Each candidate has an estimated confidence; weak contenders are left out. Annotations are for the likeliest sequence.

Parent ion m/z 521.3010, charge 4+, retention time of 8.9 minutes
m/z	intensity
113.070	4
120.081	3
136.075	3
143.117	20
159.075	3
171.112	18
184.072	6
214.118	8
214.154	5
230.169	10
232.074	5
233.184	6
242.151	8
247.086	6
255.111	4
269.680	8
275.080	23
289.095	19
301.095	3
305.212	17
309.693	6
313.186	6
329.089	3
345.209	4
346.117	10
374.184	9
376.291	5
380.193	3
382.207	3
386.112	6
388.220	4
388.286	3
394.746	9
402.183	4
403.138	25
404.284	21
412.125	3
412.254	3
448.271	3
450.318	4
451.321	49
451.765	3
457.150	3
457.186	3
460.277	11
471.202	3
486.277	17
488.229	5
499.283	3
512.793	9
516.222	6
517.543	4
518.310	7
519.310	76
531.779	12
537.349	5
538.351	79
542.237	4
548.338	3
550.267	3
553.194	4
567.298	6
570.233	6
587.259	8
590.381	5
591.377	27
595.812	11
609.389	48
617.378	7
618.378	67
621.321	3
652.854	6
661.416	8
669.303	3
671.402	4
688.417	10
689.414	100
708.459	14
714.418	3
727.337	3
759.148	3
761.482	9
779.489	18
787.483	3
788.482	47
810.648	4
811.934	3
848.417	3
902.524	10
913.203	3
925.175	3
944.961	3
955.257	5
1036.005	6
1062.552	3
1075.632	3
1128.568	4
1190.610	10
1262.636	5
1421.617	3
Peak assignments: 451.321 -> y1, 538.351 -> y2, 269.680 -> y2++, 609.389 -> y3, 708.459 -> y4, 779.489 -> y5, 404.284 -> b1, 519.310 -> b2, 618.378 -> b3, 689.414 -> b4, 788.482 -> b5, 902.524 -> b6, 1062.552 -> b7, 1190.610 -> b9, 591.377 -> y3-H2O, 761.482 -> y5-H2O, 671.402 -> b4-H2O, 376.291 -> a1, 590.381 -> a3, 661.416 -> a4, 143.117 -> int. VA-CO, 159.075 -> int. AS, 171.112 -> int. VA, 214.118 -> int. VN, 232.074 -> int. C[Carbamidomethyl]A, 242.151 -> int. AGI, 247.086 -> int. NC[Carbamidomethyl]-CO, 275.080 -> int. NC[Carbamidomethyl], 289.095 -> int. C[Carbamidomethyl]AG, 313.186 -> int. AGIA, 346.117 -> int. NC[Carbamidomethyl]A, 402.183 -> int. C[Carbamidomethyl]AGI, 403.138 -> int. NC[Carbamidomethyl]AG, 305.212 -> intact tag
Match: [TMTpro]-VDVAVNC[Carbamidomethyl]AGIAVASK[TMTpro] (confident, 99%)
PTMs: a TMTpro tag on the N-terminus, carbamidomethylation on C7 and a TMTpro tag on K15 | Elemental formula: C78[13C]14H158N20[15N]4O27S | Calculated monoisotopic mass: 2081.1800 Da | Error: -2.5 ppm | Matched intensity: 70% | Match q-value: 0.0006 | Source protein: 3-hydroxyacyl-CoA dehydrogenase type-2 (HSD17B10, Q99714) | Protein positions: 85-99 | Precursor neutral mass: 2081.175 Da

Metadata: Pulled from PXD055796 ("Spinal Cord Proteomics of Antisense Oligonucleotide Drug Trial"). Source species: Homo sapiens. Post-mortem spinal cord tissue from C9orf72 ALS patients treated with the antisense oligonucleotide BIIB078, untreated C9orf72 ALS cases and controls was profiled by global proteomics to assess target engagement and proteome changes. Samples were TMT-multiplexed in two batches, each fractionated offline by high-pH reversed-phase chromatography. Conditions of this sample: run type: fraction series; material: spinal cord tissue; extract: high-pH reversed-phase peptide fraction; fraction: 06. Protein digestion was performed with trypsin. The instrument in this experiment was Orbitrap Astral; ions were fragmented by HCD.